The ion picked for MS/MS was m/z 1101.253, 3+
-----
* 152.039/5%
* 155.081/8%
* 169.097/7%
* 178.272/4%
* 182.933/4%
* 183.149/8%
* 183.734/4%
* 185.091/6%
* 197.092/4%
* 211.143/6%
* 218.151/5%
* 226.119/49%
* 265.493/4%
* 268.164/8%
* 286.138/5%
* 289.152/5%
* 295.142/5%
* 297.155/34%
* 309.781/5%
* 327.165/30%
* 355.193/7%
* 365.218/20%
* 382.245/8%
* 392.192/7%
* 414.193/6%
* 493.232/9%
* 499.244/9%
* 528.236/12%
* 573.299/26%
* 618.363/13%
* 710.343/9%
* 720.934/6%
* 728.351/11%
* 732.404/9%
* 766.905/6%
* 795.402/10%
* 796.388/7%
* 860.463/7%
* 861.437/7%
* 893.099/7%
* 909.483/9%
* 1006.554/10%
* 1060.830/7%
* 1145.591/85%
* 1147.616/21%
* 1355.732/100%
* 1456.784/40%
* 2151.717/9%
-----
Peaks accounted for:
y2 218.15
y3 365.22
y6 618.36
y7 732.40
y8 860.46
y11 1145.59
y11 2+ 573.30
y13 1355.73
y14 1456.78
b3 297.16
b7 728.35
b7-H2O 710.34
internal PG 155.08
internal PA 169.10
internal PL-CO 183.15
internal SP 185.09
internal PL 211.14
internal QP 226.12
internal PAV 268.16
internal PST 286.14
internal PQT 327.17
Best candidate: AQPQTTTPLPAVSGSPGAAITPLPSTQNGPVFAK (fairly high)
Modified residues: none
Calculated monoisotopic mass: 3300.7354 Da
Explained intensity: 71%
Backbone bonds with an ion: 10 of 33

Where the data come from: The sample is from Homo sapiens. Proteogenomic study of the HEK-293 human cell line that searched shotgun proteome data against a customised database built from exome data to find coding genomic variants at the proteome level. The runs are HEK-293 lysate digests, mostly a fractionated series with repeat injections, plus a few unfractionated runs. Sample conditions: strain: HEK-293; material: cells; method: Q Exactive shotgun LC-MS/MS. Fragmentation technique: HCD.